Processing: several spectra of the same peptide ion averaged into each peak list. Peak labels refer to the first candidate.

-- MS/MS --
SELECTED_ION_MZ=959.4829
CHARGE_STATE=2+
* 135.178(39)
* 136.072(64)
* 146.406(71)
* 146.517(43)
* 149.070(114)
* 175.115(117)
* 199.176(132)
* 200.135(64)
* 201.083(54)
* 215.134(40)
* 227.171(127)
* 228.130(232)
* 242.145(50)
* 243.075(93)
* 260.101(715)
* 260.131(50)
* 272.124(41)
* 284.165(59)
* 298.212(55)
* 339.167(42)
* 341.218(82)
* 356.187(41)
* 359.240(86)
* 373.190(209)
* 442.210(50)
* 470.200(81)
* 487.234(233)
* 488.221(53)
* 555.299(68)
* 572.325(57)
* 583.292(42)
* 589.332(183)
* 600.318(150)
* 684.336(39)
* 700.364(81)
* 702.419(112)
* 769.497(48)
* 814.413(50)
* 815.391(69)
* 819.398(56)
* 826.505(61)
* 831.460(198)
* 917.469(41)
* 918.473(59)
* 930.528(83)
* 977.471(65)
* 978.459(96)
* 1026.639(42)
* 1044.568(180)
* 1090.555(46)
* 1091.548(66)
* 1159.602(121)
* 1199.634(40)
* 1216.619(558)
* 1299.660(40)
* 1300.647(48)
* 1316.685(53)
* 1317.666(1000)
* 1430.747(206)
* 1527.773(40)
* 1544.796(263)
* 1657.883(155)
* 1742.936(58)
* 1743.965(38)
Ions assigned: 359.240 y3+ | 589.332 y5+ | 702.419 y6+ | 831.460 y7+ | 930.528 y8+ | 1044.568 y9+ | 1159.602 y10+ | 1216.619 y11+ | 1317.666 y12+ | 1430.747 y13+ | 260.101 b2+ | 373.190 b3+ | 488.221 b4+ | 1299.660 y12-H2O+ | 1300.647 y12-NH3+ | 1527.773 y14-H2O+ | 243.075 b2-NH3+ | 470.200 b4-H2O+ | 583.292 b5-H2O+ | 684.336 b6-H2O+
Possible sequences:
- MQLN[Deamidated]ITGN[Deamidated]NVEITEALR (confidence 98%)
Modifications: deamidation on N4 and deamidation on N8
Share of listed intensity explained: 54%
Backbone bonds with an ion: 12 of 16
Protein: Ribosome hibernation promoting factor (hpf, P0AFX0)
Protein positions: 1-17
Species: Escherichia coli

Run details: Sample source (organism): Escherichia coli. Fragmentation technique: HCD.